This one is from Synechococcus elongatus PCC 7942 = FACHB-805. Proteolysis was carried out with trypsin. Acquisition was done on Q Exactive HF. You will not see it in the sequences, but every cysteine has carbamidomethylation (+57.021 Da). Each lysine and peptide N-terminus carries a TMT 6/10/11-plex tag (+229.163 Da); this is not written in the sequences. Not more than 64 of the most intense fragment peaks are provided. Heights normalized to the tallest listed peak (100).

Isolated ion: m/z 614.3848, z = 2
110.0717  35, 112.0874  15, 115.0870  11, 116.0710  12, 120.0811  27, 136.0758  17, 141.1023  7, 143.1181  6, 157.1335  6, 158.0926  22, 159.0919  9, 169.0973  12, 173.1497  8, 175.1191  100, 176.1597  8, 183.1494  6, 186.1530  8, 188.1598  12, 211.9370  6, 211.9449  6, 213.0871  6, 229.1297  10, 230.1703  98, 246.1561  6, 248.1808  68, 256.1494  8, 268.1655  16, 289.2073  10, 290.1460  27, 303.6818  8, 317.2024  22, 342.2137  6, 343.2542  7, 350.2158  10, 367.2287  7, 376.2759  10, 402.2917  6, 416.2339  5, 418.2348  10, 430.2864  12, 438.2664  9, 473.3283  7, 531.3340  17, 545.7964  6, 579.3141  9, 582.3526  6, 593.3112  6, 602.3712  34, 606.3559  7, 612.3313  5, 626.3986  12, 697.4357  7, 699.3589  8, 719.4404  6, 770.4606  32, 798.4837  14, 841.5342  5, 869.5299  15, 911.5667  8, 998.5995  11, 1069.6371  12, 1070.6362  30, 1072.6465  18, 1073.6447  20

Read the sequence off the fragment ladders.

The precursor, m/z 614.3848 with charge state 2+, has neutral mass 1226.755 Da.

y series (read from the C-terminus; start 19.018, water plus a proton):
y1 175.1191: +156.1013 = R
y2 246.1561: +71.0370 = A
y(n) 626.3986: +380.2425 = a stretch that the mass alone does not identify
y(n) 697.4357: +71.0371 = A
y(n) 798.4837: +101.0480 = T
y(n) 911.5667: +113.0830 = L/I
Taking the last y ion from MH+ leaves 316.20 = S with the terminal +229.16

The b-ion series, read from the N-terminus, with a start of 1.007 (one proton):
b1 317.2024: +316.1951 = S with the terminal +229.16
b2 430.2864: +113.0840 = L/I
b3 531.3340: +101.0476 = T
b4 602.3712: +71.0372 = A
b6 770.4606: +168.0894 = a gap, perhaps A + P
b7 869.5299: +99.0693 = V
MH+ - H2O - last b ion: 340.22 = a stretch that the mass alone does not identify

Across the two ladders, b 869.5299 to the complement of y 246.1561: 113.08 = L/I

Together the steps give SLTA[gap 168.0894]VLAR, with each open stretch written as its mass. L stands for leucine or isoleucine, which have the same mass.

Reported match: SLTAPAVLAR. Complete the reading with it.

PA weighs 168.090, for the gap of 168.0894.
Total: 1226.755 Da calculated, 1226.755 Da from the precursor.

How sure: firm, 99%
Peak labels:
- y1+, 175.1191
- cleaved tag, 230.1703
- b4+, 602.3712
- b6+, 770.4606
- y1-NH3+, 158.0926
- b1+, 317.2024
- b3+, 531.3340
- internal PAV, 268.1655
- b7+, 869.5299
- imm. R-NH3, 112.0874
- y8+, 798.4837
- b2+, 430.2864
- y6+, 626.3986
- a1+, 289.2073
- y2-NH3+, 229.1297
- y9+, 911.5667
- y7+, 697.4357
- a2+, 402.2917
- y2+, 246.1561
- y3-NH3+, 342.2137
- a7+, 841.5342